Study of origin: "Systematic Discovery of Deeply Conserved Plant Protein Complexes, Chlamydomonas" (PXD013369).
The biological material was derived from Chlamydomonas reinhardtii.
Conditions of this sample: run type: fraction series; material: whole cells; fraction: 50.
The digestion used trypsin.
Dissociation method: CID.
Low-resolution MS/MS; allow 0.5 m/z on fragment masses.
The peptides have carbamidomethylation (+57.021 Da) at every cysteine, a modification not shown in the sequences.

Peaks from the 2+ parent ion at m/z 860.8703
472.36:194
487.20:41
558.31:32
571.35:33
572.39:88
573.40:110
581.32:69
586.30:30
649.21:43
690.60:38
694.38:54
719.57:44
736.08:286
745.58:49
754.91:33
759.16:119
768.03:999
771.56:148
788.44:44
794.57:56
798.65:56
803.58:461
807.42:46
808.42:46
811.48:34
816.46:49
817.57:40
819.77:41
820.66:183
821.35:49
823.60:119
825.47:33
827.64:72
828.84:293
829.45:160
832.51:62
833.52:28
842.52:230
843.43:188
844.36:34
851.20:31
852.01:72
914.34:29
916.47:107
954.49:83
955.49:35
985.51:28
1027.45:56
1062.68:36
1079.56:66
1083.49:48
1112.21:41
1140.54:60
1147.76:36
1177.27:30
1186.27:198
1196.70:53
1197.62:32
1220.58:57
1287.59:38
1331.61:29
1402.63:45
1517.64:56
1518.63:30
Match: DAPGCHEFLLM[Oxidation]DDGK
P(correct): 99%
Formula: C72H109N19O26S2
Calculated monoisotopic mass: 1719.7233 Da
Mass error: +1.6 ppm
Residues the ladder does not order: P3-C5, D13-K15
Marked peaks: 581.32 = y5 | 694.38 = y6 | 768.03 = y13++ | 803.58 = y14++ | 807.42 = y7 | 852.01 = precursor-H2O++ | 914.34 = b8 | 954.49 = y8 | 955.49 = y8 iso1 | 1027.45 = b9 | 1083.49 = y9 | 1140.54 = b10 | 1220.58 = y10 | 1287.59 = b11 | 1402.63 = b12